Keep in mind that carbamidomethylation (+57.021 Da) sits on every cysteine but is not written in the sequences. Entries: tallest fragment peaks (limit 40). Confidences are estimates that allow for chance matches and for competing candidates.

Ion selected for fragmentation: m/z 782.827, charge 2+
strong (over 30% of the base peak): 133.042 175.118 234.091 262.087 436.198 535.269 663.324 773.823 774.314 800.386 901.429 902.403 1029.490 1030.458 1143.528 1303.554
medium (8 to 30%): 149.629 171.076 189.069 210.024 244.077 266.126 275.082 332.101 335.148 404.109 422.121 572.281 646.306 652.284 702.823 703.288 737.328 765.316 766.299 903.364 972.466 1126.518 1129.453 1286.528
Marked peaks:
774.31	prec-NH3^2
901.43	y7
800.39	y6
663.32	y5
1029.49	y9
436.20	y3
535.27	y4
1143.53	y10
1303.55	y11
773.82	prec-H2O^2
133.04	a1
234.09	a2
262.09	b2
175.12	y1
652.28	y11^2
972.47	y8
335.15	y2
404.11	b3-H2O
422.12	b3
332.10	CNG internal
244.08	b2-H2O
1286.53	y11-NH3
1129.45	b10
275.08	CN internal
646.31	y5-NH3
702.82	y12^2
1126.52	y10-NH3
572.28	y10^2
266.13	HQ internal
Best candidate: CTCNGATHQVTCR - 0.99
Modified residues: only the fixed ones
Formula: C58H97N23O22S3
Monoisotopic mass: 1563.6341 Da
Matched intensity: 83%
Bond coverage: 12 of 12

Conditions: The sample comes from Homo sapiens. Digestion protease: trypsin. Instrument: Orbitrap Eclipse, HCD.